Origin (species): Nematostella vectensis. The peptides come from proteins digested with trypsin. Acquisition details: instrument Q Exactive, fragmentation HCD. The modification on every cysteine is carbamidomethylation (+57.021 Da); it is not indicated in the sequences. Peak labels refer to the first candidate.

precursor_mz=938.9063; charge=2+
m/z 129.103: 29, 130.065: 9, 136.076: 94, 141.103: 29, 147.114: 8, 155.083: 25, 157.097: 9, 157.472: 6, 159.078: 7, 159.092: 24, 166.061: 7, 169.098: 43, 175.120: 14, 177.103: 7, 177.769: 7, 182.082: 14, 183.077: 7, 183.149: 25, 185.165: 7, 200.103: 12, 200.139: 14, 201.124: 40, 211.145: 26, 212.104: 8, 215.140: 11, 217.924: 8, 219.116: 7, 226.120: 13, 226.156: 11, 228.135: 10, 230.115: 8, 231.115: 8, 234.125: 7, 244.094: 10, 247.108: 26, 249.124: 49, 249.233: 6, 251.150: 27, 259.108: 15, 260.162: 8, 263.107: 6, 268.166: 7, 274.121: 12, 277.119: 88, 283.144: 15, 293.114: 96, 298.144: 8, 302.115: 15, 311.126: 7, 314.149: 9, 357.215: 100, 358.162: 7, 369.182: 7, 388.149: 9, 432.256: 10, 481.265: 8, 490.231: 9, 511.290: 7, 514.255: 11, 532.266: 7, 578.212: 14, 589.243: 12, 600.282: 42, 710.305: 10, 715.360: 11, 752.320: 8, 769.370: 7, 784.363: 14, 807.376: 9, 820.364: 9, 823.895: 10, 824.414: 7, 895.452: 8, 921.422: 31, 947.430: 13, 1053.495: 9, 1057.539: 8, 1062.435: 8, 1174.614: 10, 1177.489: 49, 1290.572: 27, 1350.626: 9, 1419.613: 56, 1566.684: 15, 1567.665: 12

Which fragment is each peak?
y1 at 182.08; y2 at 311.13; b2 at 251.15; b5 at 600.28; b7 at 784.36; b8 at 947.43; b10 at 1177.49; b10^2 at 589.24; b11 at 1290.57; b12 at 1419.61; b12^2 at 710.31; b13 at 1566.68; y2-H2O at 293.11; int DIE at 358.16; int PSYDD at 578.21; immonium Y at 136.08

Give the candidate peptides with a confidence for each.
IHSFDPSYDDIEFEY
Confidence: very strong, 99%

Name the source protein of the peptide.
Eukaryotic translation initiation factor 3 subunit I (v1g239264, A7RM20), residues 307 to 321.

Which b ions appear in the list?
b2, b5, b7, b8, b10, b11, b12 and b13.

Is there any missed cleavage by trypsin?
Zero missed sites.

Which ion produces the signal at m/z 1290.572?
Peak at m/z 1290.572, assigned b11: the first 11 residues (IHSFDPSYDDI), charge 1+.